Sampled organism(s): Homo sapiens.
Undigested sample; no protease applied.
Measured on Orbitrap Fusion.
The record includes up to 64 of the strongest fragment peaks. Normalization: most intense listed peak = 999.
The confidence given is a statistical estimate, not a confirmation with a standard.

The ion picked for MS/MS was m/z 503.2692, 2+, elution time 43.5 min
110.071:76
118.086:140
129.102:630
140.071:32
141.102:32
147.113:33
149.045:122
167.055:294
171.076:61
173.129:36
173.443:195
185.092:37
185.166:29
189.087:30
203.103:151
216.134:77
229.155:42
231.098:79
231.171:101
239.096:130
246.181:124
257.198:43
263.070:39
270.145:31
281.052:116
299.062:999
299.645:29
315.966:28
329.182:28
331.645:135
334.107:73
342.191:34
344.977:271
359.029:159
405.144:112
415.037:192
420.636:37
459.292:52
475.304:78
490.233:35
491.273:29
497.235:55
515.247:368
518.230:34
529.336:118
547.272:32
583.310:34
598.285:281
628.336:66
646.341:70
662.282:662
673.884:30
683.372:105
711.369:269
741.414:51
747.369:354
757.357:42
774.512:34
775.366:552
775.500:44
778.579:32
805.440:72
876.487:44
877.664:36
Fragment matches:
  118.086 y1+ +V
  231.171 y2+ +L
  329.182 b3+ +KEA
  515.247 b5+ +AD
  662.282 b6+ +M(+15.99)
  331.645 b6++
  775.366 b7+ +I
  497.235 b5-H2O+
  598.285 b6-CH4SO+
  711.369 b7-CH4SO+
  757.357 b7-H2O+
  747.369 a7+
  334.107 int(ADM(+15.99))
  405.144 int(AADM(+15.99))
Rank 1: KEAADM(+15.99)ILV (prob. 0.99)
Modifications: oxidation on M6 | Elemental formula: C43H76N10O15S | Monoisotopic mass: 1004.5212 Da | Precursor mass error: +2.6 ppm | Cleavages seen: 5 of 8 | Protein: Calcium-transporting ATPase type 2C member 1 (ATP2C1, P98194) | Taxon: Homo sapiens | Residues the ladder does not order: K1-A3, A4-D5